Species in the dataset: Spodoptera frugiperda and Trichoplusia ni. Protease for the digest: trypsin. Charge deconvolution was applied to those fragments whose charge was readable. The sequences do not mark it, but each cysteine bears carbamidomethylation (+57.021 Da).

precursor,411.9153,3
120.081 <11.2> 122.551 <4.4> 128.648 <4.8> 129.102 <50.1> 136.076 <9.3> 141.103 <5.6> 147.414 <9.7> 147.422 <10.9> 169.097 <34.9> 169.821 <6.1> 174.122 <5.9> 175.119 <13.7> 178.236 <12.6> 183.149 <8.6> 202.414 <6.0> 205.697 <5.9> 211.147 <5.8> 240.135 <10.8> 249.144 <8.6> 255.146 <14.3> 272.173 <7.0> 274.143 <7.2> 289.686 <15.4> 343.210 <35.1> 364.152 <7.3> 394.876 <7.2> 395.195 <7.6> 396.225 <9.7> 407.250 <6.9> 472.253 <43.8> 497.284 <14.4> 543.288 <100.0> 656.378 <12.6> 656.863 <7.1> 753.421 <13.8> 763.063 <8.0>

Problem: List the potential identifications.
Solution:
#1 LKPAAPLAEAPR, probability 0.99

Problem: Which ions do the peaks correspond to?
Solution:
int PA-CO	141.10
int PA	169.10
y1	175.12
int PAA	240.14
y2-NH3	255.15
y2	272.17
b6 2+	289.69
y3	343.21
y4	472.25
y5	543.29
y6	656.38
y7	753.42

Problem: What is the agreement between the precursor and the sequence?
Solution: m/z calculated: 411.9153. Resulting error: 0.0 ppm.

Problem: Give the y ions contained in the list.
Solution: y1, y2, y3, y4, y5, y6 and y7.

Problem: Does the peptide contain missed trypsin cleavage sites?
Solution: None were missed.